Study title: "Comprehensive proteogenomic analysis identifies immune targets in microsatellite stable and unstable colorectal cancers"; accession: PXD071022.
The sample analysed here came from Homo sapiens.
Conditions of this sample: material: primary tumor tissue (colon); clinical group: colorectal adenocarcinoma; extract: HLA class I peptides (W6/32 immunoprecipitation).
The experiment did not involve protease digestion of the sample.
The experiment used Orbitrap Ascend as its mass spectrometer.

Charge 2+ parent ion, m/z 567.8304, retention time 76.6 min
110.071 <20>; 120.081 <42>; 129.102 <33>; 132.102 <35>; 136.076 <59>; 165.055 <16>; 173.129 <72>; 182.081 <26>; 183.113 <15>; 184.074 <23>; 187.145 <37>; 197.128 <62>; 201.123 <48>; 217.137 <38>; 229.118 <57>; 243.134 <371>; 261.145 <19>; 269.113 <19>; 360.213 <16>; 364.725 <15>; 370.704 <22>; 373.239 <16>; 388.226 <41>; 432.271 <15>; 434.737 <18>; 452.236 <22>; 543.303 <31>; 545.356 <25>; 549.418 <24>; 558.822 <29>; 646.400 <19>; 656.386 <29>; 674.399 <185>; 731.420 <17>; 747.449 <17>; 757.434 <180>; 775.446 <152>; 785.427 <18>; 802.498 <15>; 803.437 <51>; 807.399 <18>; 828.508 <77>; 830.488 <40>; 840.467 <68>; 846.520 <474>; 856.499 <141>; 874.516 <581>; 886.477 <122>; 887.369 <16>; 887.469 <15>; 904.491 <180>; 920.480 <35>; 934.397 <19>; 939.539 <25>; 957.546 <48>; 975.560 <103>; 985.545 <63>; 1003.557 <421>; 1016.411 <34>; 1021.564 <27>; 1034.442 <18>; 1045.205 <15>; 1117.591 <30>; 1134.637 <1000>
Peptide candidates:
  RKFLETVEL [high]
Theoretical neutral mass: 1133.6445 Da
Explained intensity: 57%
Bond coverage: 6 of 8
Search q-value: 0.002
Taxon: Homo sapiens
Measured neutral mass: 1133.646 Da
Annotated peaks: F immonium = 120.081; y1 = 132.102; int(TV-CO) = 173.129; int(TV-H2O) = 183.113; int(TV) = 201.123; int(VE) = 229.118; y2-H2O = 243.134; y2 = 261.145; y3 = 360.213; b6^2 = 388.226; b3 = 432.271; b4 = 545.356; precursor-H2O^2 = 558.822; a5 = 646.400; b5-H2O = 656.386; b5 = 674.399; a6 = 747.449; b6-H2O = 757.434; b6 = 775.446; a7 = 846.520; b7-H2O = 856.499; b7 = 874.516; a8 = 975.560; b8-H2O = 985.545; b8 = 1003.557